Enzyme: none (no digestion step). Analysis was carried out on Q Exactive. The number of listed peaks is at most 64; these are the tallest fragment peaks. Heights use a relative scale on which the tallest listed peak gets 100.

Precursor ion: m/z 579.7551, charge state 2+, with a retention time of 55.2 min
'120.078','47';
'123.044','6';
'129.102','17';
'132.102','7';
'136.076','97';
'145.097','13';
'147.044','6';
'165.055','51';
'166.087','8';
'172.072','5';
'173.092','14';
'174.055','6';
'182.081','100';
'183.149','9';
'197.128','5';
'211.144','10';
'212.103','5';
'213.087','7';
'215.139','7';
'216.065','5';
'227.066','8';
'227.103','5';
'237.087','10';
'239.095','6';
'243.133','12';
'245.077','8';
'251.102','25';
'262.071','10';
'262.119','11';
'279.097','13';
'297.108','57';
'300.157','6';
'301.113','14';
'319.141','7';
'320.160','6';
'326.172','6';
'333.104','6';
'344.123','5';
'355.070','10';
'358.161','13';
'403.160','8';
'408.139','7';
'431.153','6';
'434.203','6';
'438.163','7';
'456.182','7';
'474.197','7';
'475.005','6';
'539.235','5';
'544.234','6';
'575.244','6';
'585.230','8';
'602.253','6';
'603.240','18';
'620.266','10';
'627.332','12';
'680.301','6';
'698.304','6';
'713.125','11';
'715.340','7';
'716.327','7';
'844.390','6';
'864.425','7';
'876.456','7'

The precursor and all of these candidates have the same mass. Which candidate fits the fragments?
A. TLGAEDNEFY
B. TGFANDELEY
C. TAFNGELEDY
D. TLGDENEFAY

Option C.

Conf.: high, 99%
Fragment matches: 136.076 imm(Y); 145.097 a2; 172.072 NG internal; 173.092 b2; 182.081 y1; 215.139 EL-CO internal; 227.066 ED-H2O internal; 243.133 EL internal; 245.077 ED internal; 262.119 FN internal; 279.097 y2-H2O; 297.108 y2; 300.157 GEL internal; 301.113 NGE internal; 319.141 FNG internal; 320.160 b3; 358.161 LED internal; 408.139 y3-H2O; 434.203 b4; 474.197 b5-NH3; 539.235 y4; 602.253 b6-H2O; 603.240 b6-NH3; 620.266 b6; 715.340 b7-H2O; 716.327 b7-NH3; 844.390 b8-H2O